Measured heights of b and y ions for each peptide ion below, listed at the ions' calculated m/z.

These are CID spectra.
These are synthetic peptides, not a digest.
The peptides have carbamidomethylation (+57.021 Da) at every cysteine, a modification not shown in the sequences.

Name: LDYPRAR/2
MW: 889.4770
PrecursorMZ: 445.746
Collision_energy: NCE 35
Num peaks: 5
250.159 2 y4(2+)
323.171 3 b5(2+)
331.690 100 y5(2+)
499.310 1 y4
645.336 2 b5

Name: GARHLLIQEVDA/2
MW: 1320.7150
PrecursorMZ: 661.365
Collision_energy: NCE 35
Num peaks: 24
205.082 2 y2
285.167 2 b3
304.150 2 y3
381.243 2 b7(2+)
422.226 8 b4
433.193 4 y4
445.272 13 b8(2+)
509.793 81 b9(2+)
519.285 2 y9(2+)
535.310 15 b5
559.327 100 b10(2+)
561.251 16 y5
597.336 5 y10(2+)
616.841 59 b11(2+)
632.854 2 y11(2+)
648.394 24 b6
674.336 4 y6
761.478 50 b7
787.420 3 y7
889.537 15 b8
900.504 2 y8
1018.579 7 b9
1037.563 2 y9
1117.648 2 b10

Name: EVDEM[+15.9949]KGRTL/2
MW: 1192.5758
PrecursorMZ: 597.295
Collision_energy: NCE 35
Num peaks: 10
425.726 17 y7(2+)
446.272 100 y4
481.224 33 b8(2+)
483.240 83 y8(2+)
531.748 25 b9(2+)
532.774 58 y9(2+)
574.367 42 y5
721.403 33 y6
850.445 25 y7
965.472 17 y8

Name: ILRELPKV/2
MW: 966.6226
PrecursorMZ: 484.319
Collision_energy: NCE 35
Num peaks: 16
227.175 6 b2
228.663 1 y4(2+)
246.181 4 y2
313.205 3 b5(2+)
343.234 20 y3
361.732 24 b6(2+)
371.235 7 y6(2+)
383.277 5 b3
425.779 39 b7(2+)
427.777 4 y7(2+)
456.318 8 y4
512.319 11 b4
625.403 100 b5
722.456 9 b6
741.462 4 y6
850.551 6 b7

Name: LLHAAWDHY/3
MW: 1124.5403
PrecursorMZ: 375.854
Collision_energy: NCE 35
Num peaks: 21
182.081 46 y1
182.621 29 b3(2+)
217.587 2 y3(2+)
218.139 1 b4(2+)
227.175 8 b2
253.658 7 b5(2+)
310.627 7 y4(2+)
319.140 7 y2
346.145 4 y5(2+)
346.698 16 b6(2+)
364.234 8 b3
434.167 13 y3
435.271 7 b4
450.193 26 y7(2+)
472.741 15 b8(2+)
506.309 100 b5
620.246 21 y4
691.283 3 y5
692.388 2 b6
762.321 8 y6
807.415 1 b7

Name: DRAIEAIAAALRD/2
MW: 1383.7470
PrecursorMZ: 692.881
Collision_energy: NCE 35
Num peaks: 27
272.135 2 b2
308.674 2 y6(2+)
343.172 1 b3
385.214 2 b7(2+)
403.230 1 y3
420.732 2 b8(2+)
456.257 4 b4
474.267 2 y4
491.769 2 b10(2+)
521.798 1 y10(2+)
545.304 4 y5
548.311 1 b11(2+)
585.299 9 b5
616.341 9 y6
626.362 51 b12(2+)
635.367 100 y12(2+)
656.336 10 b6
729.425 4 y7
769.420 5 b7
800.462 14 y8
840.457 4 b8
911.495 5 b9
929.505 8 y9
982.532 6 b10
1042.589 4 y10
1095.616 4 b11
1113.626 9 y11

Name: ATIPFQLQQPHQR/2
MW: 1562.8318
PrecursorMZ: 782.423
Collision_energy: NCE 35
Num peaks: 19
303.178 2 y2
440.236 2 y3
517.778 1 y8(2+)
537.289 24 y4
631.338 10 b11(2+)
639.839 100 y10(2+)
658.356 2 b6
665.348 9 y5
696.381 13 y11(2+)
746.905 4 y12(2+)
793.406 8 y6
899.499 2 b8
906.490 6 y7
1027.557 3 b9
1034.549 3 y8
1181.617 2 y9
1261.669 2 b11
1278.670 13 y10
1389.727 3 b12

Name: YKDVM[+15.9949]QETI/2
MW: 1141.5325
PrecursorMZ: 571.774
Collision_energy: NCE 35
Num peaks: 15
233.150 16 y2
292.166 12 b2
362.192 2 y3
391.181 5 b6(2+)
407.193 8 b3
455.702 8 b7(2+)
490.251 16 y4
506.261 100 b4
637.286 8 y5
653.296 12 b5
736.355 2 y6
781.355 5 b6
851.382 6 y7
910.398 20 b7
1011.445 20 b8

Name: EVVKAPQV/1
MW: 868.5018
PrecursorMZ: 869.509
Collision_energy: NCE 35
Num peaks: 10
328.187 5 b3
343.198 11 y3
414.235 12 y4
456.282 29 b4
527.319 100 b5
542.330 19 y5
624.372 3 b6
641.398 9 y6
740.466 2 y7
752.430 13 b7

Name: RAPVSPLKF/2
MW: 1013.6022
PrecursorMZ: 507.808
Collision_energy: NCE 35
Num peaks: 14
166.086 6 y1
228.146 2 b2
294.181 17 y2
304.679 3 b6(2+)
325.198 2 b3
361.221 2 b7(2+)
407.265 3 y3
424.267 9 b4
425.269 13 b8(2+)
511.299 3 b5
591.350 3 y5
608.352 1 b6
721.436 100 b7
849.531 7 b8

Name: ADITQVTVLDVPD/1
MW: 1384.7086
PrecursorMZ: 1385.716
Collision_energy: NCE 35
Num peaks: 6
628.330 2 b6
729.378 1 b7
828.446 10 b8
941.530 6 b9
1056.557 18 b10
1155.626 100 b11

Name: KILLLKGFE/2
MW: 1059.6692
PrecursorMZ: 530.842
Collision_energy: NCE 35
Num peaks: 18
242.186 8 b2
295.129 1 y2
353.710 2 y6(2+)
355.270 13 b3
383.781 1 b7(2+)
410.252 1 y7(2+)
457.315 11 b8(2+)
466.794 6 y8(2+)
468.354 30 b4
480.245 1 y4
581.438 2 b5
593.329 24 y5
706.413 36 y6
709.533 1 b6
766.555 2 b7
819.497 100 y7
913.623 2 b8
932.582 87 y8